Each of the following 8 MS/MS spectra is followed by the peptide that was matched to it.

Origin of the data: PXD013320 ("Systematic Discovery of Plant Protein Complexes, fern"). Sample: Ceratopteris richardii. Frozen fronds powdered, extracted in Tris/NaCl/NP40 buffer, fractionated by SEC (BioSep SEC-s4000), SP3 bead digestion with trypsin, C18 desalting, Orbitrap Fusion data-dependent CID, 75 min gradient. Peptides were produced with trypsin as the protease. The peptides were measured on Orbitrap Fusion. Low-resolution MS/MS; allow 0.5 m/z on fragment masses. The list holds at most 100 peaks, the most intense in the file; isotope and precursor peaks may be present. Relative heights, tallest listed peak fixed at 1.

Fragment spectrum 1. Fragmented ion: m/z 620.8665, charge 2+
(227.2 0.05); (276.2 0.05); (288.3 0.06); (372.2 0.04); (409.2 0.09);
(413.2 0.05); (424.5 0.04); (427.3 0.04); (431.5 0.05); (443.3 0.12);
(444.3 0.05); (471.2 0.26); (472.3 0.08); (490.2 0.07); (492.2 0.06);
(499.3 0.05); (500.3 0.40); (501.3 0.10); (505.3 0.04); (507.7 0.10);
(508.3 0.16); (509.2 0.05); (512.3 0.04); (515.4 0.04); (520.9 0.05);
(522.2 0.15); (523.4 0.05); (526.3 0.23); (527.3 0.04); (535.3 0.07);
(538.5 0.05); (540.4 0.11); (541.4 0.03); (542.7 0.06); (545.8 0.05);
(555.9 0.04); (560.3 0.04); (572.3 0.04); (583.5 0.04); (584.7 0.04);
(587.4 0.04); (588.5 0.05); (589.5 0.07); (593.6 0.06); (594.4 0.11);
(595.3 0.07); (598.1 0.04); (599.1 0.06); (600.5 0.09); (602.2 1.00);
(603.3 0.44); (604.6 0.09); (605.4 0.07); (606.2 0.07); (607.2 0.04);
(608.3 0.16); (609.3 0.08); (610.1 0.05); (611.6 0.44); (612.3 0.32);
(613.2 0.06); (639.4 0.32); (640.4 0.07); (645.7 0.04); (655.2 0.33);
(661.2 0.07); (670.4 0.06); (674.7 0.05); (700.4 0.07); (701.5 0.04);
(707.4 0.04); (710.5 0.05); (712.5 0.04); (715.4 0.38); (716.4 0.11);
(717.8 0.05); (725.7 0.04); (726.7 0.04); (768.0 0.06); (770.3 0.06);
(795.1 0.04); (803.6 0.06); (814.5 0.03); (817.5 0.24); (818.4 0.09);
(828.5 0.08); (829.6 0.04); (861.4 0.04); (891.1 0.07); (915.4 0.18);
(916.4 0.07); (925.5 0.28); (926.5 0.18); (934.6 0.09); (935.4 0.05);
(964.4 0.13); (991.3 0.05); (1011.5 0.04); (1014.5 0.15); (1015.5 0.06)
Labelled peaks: 505.3 is y5 | 602.2 is y6 | 715.4 is y7 | 915.4 is y9 | 1014.5 is y10 | 507.7 is y10(2+) | 227.2 is b2 | 413.2 is b4 | 526.3 is b5 | 639.4 is b6 | 508.3 is b5-18 | 611.6 is precursor-18(2+) | 509.2 is b5-18 iso1 | 527.3 is b5 iso1 | 603.3 is y6 iso1 | 640.4 is b6 iso1 | 716.4 is y7 iso1 | 916.4 is y9 iso1 | 1015.5 is y10 iso1
Proposed peptides:
1. LIVSLLPSGGER (99%)
Chemical formula: C55H97N15O17 | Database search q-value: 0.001 | Protein: Tryptophan synthase beta chain-like PALP domain-containing protein (KP509_11G000400, A0A8T2TNG1)

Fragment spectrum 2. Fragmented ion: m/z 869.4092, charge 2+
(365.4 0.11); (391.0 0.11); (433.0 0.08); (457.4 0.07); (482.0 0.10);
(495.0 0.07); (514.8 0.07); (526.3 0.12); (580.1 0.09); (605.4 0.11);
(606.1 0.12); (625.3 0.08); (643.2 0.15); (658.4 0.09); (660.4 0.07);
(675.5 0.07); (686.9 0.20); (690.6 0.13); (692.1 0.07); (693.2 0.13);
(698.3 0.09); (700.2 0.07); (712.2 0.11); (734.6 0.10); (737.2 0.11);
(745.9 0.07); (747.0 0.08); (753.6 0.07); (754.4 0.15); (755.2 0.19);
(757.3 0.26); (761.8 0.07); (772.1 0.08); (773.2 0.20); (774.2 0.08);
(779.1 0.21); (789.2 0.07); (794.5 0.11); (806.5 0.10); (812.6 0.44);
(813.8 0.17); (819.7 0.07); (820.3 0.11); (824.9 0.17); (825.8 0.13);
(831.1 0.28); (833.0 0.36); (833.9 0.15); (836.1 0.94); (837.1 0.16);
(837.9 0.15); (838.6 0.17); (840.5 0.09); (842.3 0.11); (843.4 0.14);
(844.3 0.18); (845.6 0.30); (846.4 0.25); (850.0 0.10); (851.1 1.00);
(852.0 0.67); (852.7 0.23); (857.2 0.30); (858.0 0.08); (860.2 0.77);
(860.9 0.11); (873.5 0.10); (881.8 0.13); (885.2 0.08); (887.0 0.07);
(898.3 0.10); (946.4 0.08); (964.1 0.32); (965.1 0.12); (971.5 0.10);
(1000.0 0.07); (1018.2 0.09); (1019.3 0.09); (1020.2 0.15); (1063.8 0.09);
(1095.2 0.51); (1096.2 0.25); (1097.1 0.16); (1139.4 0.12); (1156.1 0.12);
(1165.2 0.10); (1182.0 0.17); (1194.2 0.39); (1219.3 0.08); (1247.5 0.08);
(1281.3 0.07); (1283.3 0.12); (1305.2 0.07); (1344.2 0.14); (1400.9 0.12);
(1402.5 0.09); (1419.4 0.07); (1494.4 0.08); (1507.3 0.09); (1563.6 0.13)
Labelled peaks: 433.0 is y4 | 692.1 is y7 | 779.1 is y8 | 836.1 is y9 | 964.1 is y10 | 1095.2 is y11 | 1194.2 is y12 | 1281.3 is y13 | 812.6 is y16(2+) | 643.2 is b6 | 774.2 is b7 | 1305.2 is b13 | 1419.4 is b14 | 1563.6 is b16 | 1494.4 is y15-17 | 625.3 is b6-18 | 885.2 is b8-17 | 1402.5 is b14-17 | 860.2 is precursor-18(2+) | 837.1 is y9 iso1 | 965.1 is y10 iso1 | 1096.2 is y11 iso1
Proposed peptides:
1. LLETSVMQGSSGDNSGR (99%)
Chemical formula: C68H116N22O29S | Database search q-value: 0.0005 | Protein: Uncharacterized protein (KP509_13G039000, A0A8T2TF35)

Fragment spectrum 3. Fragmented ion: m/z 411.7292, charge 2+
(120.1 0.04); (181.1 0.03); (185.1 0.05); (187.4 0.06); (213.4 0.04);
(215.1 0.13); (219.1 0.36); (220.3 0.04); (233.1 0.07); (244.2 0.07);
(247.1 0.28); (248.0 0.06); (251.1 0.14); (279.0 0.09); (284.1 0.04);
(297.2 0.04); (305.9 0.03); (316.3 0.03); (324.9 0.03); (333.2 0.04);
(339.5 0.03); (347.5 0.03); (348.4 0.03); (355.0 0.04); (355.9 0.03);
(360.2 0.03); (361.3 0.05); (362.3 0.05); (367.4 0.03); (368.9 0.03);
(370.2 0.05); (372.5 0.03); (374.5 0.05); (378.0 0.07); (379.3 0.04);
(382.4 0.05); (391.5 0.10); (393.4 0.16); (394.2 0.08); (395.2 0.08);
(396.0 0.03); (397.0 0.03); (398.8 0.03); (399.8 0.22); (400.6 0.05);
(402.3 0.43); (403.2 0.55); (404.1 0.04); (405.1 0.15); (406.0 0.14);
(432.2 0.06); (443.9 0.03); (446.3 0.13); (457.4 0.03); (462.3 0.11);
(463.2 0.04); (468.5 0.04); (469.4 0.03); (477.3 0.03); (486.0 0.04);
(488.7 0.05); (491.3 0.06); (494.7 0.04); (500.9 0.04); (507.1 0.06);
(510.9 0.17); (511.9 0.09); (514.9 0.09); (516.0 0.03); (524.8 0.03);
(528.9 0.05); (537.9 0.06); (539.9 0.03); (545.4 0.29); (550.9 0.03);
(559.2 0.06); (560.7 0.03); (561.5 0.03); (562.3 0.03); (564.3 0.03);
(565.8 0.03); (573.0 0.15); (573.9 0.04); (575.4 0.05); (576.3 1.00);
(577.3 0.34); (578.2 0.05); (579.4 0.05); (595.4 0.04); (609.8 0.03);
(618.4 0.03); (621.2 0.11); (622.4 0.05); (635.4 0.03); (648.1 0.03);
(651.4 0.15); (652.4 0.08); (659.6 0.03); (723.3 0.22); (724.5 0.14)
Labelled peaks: 244.2 is y2 | 462.3 is y4 | 576.3 is y5 | 723.3 is y6 | 247.1 is b2 | 432.2 is b4 | 219.1 is a2 | 333.2 is a3 | 403.2 is precursor-18(2+) | 120.1 is imm. F | 463.2 is y4 iso1 | 577.3 is y5 iso1
Proposed peptides:
1. VFNAFPK (95%)
Chemical formula: C41H59N9O9 | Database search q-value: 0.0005 | Protein: Reticulon-like protein (KP509_02G059800, A0A8T2VE45)

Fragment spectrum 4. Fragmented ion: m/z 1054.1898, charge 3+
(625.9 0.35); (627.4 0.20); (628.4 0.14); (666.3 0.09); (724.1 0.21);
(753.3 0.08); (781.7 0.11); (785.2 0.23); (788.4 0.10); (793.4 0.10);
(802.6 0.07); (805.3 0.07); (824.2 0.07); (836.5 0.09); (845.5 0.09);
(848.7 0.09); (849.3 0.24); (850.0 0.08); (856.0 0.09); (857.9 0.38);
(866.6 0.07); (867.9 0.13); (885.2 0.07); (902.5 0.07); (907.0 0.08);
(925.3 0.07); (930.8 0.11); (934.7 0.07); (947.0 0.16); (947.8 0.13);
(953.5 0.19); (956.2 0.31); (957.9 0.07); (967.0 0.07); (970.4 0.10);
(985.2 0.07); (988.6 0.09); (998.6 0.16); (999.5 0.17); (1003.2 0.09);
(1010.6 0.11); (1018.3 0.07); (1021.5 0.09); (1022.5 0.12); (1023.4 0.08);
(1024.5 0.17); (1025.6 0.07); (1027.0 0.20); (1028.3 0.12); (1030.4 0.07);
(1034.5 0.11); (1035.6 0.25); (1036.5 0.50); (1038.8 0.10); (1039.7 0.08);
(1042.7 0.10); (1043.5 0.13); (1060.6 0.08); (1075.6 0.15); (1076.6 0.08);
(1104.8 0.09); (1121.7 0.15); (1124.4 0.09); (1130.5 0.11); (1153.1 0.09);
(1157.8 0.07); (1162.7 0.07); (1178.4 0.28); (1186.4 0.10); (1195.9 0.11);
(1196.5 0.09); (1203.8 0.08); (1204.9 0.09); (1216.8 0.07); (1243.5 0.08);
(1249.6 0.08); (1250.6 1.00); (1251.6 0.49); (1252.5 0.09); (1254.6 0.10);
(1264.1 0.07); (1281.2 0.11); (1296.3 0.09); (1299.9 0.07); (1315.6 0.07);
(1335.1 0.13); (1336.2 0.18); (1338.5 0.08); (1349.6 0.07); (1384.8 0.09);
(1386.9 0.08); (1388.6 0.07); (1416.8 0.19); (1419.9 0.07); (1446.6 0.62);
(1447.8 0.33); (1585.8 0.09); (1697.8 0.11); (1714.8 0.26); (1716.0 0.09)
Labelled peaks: 666.3 is y5 | 753.3 is y6 | 866.6 is y7 | 953.5 is y8 | 1024.5 is y9 | 1250.6 is y11 | 625.9 is y11(2+) | 1349.6 is y12 | 1446.6 is y13 | 724.1 is y13(2+) | 1043.5 is y19(2+) | 1121.7 is y20(2+) | 1178.4 is y21(2+) | 1299.9 is y23(2+) | 1335.1 is y24(2+) | 1416.8 is y25(2+) | 1075.6 is b9 | 1585.8 is b14 | 793.4 is b14(2+) | 1714.8 is b15 | 857.9 is b15(2+) | 956.2 is b17(2+) | 1104.8 is b20(2+) | 1204.9 is b22(2+) | 1254.6 is b11-17 | 947.0 is b17-18(2+) | 788.4 is y14(2+) or b7-18 | 1025.6 is y9 iso1 | 1076.6 is b9 iso1 | 1251.6 is y11 iso1 | 1716.0 is b15 iso1
Proposed peptides:
1. QSLYAQDLRPVSNLEPVPEASISTM(+15.99)ENR (99%)
Chemical formula: C134H218N38O48S | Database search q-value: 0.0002 | Protein: UDP-N-acetylglucosamine pyrophosphorylase (KP509_39G057300, A0A8T2Q1J6)

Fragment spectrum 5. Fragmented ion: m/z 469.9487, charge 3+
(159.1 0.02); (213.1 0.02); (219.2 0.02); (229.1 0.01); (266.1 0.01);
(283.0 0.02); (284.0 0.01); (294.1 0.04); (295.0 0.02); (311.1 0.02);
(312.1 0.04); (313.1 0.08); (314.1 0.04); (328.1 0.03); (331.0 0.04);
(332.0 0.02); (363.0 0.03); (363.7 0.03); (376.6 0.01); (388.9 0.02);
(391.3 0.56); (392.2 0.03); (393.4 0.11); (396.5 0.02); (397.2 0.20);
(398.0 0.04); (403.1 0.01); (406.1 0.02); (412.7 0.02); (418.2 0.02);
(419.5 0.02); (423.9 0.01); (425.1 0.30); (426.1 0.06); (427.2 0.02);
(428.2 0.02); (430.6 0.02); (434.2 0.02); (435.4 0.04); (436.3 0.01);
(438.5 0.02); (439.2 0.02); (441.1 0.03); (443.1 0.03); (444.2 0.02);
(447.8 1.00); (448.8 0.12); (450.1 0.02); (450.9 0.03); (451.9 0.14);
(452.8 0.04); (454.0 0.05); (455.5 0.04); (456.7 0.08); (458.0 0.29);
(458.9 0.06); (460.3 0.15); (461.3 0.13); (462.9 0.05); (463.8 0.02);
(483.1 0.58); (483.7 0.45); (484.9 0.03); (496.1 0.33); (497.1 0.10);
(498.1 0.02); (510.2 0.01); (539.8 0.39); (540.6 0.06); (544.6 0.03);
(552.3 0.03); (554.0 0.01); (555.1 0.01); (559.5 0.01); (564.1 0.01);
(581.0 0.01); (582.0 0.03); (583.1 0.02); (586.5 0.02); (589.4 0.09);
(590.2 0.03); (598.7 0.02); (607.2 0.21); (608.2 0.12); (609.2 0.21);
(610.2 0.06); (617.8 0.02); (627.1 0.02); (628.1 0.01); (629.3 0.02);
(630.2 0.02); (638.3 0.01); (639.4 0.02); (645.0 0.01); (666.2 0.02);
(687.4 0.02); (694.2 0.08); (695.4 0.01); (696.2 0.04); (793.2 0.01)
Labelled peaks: 391.3 is y8(2+) | 447.8 is y9(2+) | 483.1 is y10(2+) | 539.8 is y11(2+) | 589.4 is y12(2+) | 393.4 is y12(3+) | 443.1 is b4 | 312.1 is b3-18
Proposed peptides:
1. ETVLALGGGRPPLK (99%)
Chemical formula: C63H110N18O18 | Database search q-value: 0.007 | Protein: oligopeptidase A (KP509_12G069900, A0A8T2TK49)

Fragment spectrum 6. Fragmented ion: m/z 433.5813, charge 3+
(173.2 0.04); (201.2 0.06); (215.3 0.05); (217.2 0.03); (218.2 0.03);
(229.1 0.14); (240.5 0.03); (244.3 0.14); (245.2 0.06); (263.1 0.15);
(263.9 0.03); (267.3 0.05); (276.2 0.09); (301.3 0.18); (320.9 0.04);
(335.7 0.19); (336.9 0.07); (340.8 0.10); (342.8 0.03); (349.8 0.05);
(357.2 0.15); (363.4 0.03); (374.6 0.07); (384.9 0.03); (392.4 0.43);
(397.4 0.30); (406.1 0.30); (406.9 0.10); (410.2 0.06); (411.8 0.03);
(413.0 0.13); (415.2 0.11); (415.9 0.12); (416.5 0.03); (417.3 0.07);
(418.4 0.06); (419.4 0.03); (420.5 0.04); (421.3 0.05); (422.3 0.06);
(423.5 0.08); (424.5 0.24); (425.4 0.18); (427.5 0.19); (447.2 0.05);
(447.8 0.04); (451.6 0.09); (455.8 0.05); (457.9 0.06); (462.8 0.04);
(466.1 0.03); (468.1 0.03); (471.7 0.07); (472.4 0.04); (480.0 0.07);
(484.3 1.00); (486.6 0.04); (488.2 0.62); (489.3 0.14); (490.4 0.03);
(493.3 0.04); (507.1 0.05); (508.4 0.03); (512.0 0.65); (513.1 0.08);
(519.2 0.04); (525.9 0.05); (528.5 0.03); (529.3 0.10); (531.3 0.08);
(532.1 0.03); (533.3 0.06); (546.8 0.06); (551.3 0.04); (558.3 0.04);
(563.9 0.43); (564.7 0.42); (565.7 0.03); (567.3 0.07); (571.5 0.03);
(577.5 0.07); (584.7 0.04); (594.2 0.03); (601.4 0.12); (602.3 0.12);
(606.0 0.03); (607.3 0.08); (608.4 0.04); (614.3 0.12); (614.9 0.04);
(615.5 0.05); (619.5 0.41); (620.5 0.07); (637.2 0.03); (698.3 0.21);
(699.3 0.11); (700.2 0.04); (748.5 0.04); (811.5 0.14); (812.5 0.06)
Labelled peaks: 244.3 is y2 | 357.2 is y3 | 488.2 is y4 | 601.4 is y5 | 301.3 is y5(2+) | 748.5 is y6 | 563.9 is y10(2+) | 614.3 is y11(2+) | 173.2 is b2 | 551.3 is b6 | 276.2 is b6(2+) | 698.3 is b7 | 811.5 is b8 | 406.1 is b8(2+) | 340.8 is b7-18(2+) | 397.4 is b8-18(2+) | 427.5 is precursor-18(3+) | 489.3 is y4 iso1 | 699.3 is b7 iso1 | 812.5 is b8 iso1
Proposed peptides:
1. ATLHGAFIMLPK (99%)
Chemical formula: C61H99N15O14S | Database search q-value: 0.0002

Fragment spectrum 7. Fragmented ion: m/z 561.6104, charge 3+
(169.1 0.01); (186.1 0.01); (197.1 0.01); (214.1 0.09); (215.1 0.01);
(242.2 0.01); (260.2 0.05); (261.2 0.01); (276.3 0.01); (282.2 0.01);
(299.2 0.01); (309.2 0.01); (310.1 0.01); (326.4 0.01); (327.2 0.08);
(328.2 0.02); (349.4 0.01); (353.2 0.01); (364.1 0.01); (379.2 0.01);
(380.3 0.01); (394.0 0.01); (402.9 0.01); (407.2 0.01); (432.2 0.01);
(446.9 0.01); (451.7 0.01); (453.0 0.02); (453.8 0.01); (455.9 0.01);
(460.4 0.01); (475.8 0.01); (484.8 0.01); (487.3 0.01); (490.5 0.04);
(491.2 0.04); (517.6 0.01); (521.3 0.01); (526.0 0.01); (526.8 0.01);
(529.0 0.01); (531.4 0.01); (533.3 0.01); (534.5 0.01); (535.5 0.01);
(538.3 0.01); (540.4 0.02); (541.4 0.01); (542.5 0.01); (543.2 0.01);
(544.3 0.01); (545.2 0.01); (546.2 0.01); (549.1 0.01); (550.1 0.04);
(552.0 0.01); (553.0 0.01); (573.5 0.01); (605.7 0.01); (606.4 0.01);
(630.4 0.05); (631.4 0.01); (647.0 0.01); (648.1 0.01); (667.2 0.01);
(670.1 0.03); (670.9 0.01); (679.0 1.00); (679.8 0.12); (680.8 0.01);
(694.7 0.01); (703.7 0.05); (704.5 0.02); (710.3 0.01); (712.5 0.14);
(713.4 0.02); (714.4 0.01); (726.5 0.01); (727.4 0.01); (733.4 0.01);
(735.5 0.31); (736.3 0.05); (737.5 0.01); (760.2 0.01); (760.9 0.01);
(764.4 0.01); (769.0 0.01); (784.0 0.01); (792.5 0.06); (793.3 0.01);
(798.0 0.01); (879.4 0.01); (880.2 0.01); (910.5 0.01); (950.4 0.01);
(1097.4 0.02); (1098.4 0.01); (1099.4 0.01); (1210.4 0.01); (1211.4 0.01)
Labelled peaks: 260.2 is y2 | 630.4 is y12(2+) | 679.0 is y13(2+) | 735.5 is y14(2+) | 490.5 is y14(3+) | 792.5 is y15(2+) | 214.1 is b2 | 327.2 is b3 | 712.5 is b14(2+)
Proposed peptides:
1. VNLPNGDM(+15.99)VGHTGDIK (90%)
Chemical formula: C70H115N21O25S | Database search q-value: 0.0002 | Protein: phosphoglycerate mutase (2,3-diphosphoglycerate-independent) (KP509_03G047400, A0A8T2V3S1)

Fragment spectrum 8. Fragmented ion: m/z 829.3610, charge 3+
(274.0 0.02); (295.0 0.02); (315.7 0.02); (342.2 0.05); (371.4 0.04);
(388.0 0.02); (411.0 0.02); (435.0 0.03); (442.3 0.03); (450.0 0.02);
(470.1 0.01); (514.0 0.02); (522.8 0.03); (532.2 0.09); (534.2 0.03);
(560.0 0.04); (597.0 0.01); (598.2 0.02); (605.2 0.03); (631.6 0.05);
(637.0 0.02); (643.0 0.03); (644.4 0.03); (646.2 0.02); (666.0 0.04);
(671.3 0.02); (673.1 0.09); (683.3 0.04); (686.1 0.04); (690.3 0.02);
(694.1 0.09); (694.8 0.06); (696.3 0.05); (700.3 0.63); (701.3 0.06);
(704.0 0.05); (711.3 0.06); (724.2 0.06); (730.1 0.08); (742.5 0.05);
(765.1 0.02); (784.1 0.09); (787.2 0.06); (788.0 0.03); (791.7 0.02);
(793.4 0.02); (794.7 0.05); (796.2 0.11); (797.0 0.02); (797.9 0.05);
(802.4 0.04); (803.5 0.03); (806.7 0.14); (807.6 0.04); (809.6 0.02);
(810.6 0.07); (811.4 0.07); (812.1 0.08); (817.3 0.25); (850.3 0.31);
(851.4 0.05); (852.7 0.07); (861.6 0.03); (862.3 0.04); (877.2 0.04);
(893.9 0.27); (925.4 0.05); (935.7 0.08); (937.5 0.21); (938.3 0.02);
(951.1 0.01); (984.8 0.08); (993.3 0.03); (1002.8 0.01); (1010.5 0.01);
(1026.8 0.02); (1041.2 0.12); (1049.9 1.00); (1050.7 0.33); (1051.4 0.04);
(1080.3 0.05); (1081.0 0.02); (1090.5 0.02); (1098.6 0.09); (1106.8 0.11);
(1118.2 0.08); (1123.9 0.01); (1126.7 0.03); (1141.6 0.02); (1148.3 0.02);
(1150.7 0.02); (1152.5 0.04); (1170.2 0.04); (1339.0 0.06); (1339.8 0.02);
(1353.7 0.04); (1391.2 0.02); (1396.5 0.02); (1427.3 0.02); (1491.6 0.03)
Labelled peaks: 673.1 is y12(2+) | 730.1 is y13(2+) | 806.7 is y15(2+) | 850.3 is y16(2+) | 893.9 is y17(2+) | 937.5 is y18(2+) | 1049.9 is y20(2+) | 1106.8 is y21(2+) | 1150.7 is y22(2+) | 700.3 is b7 | 787.2 is b8 | 861.6 is b17(2+) | 532.2 is y5-17 | 1041.2 is y20-18(2+) | 683.3 is b7-17 | 817.3 is b16-18(2+) or b16-17(2+) | 701.3 is b7 iso1
Proposed peptides:
1. GESNPQSSSPGLHEENAESNSNSK (99%)
Chemical formula: C97H152N32O45 | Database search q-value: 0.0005 | Protein: Ubiquinone biosynthesis protein (KP509_02G031200, A0A8T2V816)